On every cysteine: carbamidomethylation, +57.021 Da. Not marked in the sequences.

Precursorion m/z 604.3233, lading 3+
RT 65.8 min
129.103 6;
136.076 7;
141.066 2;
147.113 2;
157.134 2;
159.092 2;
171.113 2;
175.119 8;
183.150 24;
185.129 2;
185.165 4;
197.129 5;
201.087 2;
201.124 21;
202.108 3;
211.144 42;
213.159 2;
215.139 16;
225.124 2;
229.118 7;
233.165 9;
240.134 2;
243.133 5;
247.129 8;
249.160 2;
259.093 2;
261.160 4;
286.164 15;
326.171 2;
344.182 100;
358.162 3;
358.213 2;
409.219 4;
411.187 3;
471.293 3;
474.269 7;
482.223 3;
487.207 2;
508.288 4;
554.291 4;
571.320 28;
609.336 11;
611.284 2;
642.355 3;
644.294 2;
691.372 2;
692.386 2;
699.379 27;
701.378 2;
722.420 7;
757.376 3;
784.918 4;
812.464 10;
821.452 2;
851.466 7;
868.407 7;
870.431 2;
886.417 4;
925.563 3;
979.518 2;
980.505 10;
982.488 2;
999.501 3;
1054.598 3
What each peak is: {"175.119": "y1", "215.139": "a2", "225.124": "b2-H2O", "243.133": "b2", "286.164": "y5++", "411.187": "b4-H2O", "474.269": "y4", "482.223": "b5-H2O", "554.291": "y5-NH3", "571.320": "y5", "642.355": "y6", "699.379": "y7", "757.376": "b7", "784.918": "y15++", "812.464": "y8", "868.407": "b8-H2O", "886.417": "b8", "999.501": "b9", "1054.598": "y10"}
ID: ELADAEKEILGAPGLER, 99%
Formula: C78H131N21O28 | Theoretical neutral mass: 1809.9472 Da | Matched intensity: 31% | Cleavages seen: 9 of 16 | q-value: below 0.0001 | Organism: Ectocarpus siliculosus | Neutral mass: 1809.948 Da

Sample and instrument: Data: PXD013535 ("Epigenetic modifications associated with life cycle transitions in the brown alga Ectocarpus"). The sample analysed here came from Ectocarpus siliculosus. Digest: trypsin. Spectra from Q Exactive HF-X, fragmentation method HCD.